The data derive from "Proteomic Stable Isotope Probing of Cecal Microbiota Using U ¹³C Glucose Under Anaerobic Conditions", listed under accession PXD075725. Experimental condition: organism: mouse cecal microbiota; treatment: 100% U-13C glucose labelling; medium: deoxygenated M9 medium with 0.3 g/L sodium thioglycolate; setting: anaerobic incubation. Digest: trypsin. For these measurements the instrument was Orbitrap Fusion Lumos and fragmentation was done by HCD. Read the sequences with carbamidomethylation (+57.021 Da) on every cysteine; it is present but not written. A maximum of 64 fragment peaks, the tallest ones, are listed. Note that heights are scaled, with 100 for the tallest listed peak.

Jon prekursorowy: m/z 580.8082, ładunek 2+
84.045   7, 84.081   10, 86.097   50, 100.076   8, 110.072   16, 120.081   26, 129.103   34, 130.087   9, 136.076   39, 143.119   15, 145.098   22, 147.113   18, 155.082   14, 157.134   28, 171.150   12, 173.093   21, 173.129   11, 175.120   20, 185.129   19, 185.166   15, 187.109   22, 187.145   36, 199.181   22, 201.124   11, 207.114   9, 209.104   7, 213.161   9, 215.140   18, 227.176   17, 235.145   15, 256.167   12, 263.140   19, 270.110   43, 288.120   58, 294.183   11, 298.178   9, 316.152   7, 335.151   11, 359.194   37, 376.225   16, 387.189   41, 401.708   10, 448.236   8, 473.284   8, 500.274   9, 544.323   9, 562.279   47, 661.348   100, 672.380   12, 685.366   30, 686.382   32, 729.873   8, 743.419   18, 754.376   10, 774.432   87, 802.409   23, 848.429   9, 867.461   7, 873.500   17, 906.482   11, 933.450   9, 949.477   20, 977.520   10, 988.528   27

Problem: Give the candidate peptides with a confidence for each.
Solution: ATDVIVNICR
Confidence: secure

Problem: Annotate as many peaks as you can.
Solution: imm. L/I (86.097); a2 (145.098); b2-H2O (155.082); b2 (173.093); y1 (175.120); int VI-CO (185.166); int VI (213.161); b3-H2O (270.110); b3 (288.120); int TDV (316.152); y2 (335.151); a4 (359.194); b4 (387.189); y3 (448.236); b5 (500.274); y4 (562.279); y5 (661.348); y6 (774.432); y7 (873.500); y8 (988.528)

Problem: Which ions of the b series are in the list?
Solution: b2, b3, b4 and b5.

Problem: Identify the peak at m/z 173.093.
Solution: The peak at m/z 173.093 is assigned to b2, which represents the first 2 residues (AT), charge 1+.